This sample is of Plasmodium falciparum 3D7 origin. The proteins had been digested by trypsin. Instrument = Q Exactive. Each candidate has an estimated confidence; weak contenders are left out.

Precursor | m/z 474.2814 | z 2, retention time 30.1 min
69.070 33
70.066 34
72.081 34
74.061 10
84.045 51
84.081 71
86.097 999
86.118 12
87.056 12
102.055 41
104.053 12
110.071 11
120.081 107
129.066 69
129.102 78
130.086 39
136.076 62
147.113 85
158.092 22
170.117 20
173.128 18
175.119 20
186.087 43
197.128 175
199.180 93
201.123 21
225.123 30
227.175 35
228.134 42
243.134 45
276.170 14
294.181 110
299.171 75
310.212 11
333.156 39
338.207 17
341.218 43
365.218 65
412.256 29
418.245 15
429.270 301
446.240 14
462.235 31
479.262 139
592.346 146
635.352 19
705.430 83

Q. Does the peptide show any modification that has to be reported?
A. The answer is no.

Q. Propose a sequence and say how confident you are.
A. EIIINAFK
Confidence: firm

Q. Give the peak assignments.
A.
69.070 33 n/a
70.066 34 n/a
72.081 34 n/a
74.061 10 n/a
84.045 51 Imm-E-H2O
84.081 71 Imm-K-NH3
86.097 999 Imm-L/I
86.118 12 n/a
87.056 12 Imm-N
102.055 41 a1
104.053 12 n/a
110.071 11 n/a
120.081 107 Imm-F
129.066 69 n/a
129.102 78 y1-H2O
130.086 39 y1-NH3
136.076 62 n/a
147.113 85 y1
158.092 22 internal-NA-CO
170.117 20 n/a
173.128 18 n/a
175.119 20 n/a
186.087 43 internal-NA
197.128 175 n/a
199.180 93 internal-II-CO
201.123 21 n/a
225.123 30 b2-H2O
227.175 35 internal-II
228.134 42 internal-IN
243.134 45 b2
276.170 14 y2-H2O
294.181 110 y2
299.171 75 internal-INA
310.212 11 n/a
333.156 39 internal-NAF
338.207 17 b3-H2O
341.218 43 internal-IIN
365.218 65 y3
412.256 29 internal-IINA
418.245 15 n/a
429.270 301 n/a
446.240 14 internal-INAF
462.235 31 y4-NH3
479.262 139 y4
592.346 146 y5
635.352 19 n/a
705.430 83 y6